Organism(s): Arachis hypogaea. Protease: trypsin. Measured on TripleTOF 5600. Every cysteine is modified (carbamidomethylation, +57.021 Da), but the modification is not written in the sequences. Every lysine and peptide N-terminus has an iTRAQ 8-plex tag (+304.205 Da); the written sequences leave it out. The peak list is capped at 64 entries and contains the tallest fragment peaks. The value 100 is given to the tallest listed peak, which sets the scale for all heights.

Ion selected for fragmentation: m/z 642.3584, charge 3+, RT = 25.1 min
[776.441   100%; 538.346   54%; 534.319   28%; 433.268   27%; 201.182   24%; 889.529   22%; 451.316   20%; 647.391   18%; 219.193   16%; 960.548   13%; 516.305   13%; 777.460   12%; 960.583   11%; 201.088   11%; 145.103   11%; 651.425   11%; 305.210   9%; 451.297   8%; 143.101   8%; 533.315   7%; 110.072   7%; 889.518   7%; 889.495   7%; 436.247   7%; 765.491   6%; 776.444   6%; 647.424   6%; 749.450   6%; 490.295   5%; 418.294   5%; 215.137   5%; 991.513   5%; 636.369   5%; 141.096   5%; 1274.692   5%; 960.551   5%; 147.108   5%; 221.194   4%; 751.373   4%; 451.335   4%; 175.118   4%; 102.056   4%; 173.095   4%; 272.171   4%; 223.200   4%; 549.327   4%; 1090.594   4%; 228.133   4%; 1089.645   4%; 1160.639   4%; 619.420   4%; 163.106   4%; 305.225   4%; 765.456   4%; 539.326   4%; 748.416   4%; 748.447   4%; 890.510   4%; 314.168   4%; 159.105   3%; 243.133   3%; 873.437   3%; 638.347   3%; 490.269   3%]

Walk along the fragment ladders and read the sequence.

Neutral precursor mass: 1924.053 Da, from m/z 642.3584 at charge 3+.

We read the y series from the C-terminus, starting from water plus a proton (19.018):
y1 451.316: +432.298 = K(+304.21)
y2 538.346: +87.030 = S
y3 651.425: +113.079 = L/I
Last y -> MH+ (whole peptide): 1273.64 = a stretch that the mass alone does not identify

The b ions, taken from the N-terminus, build up from a proton (1.007):
b1 433.268: +432.261 = Q with the terminal +304.21
b2 534.319: +101.051 = T
b3 647.391: +113.072 = L/I
b4 776.444: +129.053 = E
b5 889.529: +113.085 = L/I
b6 960.551: +71.022 = A
b8 1160.639: +200.088 = possibly A + E
b9 1274.692: +114.053 = N
Going from the last b ion to the whole peptide (MH+ minus water): 632.36 = a stretch that the mass alone does not identify

These steps get as far as QTLELA{200.088}NLSK, leaving the gaps open. Any L could be I.

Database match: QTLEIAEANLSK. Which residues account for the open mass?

200.088 = EA (calculated 200.080)
The whole peptide comes to 1924.109 Da, against 1924.053 measured.

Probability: 0.99
Labelled peaks: imm(E) 102.056, tag ion 305.210, int. EIA 314.168, b1+ 433.268, y1+ 451.316, b2-H2O+ 516.305, b2+ 534.319, y2+ 538.346, a3+ 619.420, precursor-H2O+++ 636.369, b3+ 647.391, y3+ 651.425, y4-NH3+ 748.447, y4+ 765.491, b4+ 776.444, b5+ 889.529, b6+ 960.551, b8+ 1160.639, b9+ 1274.692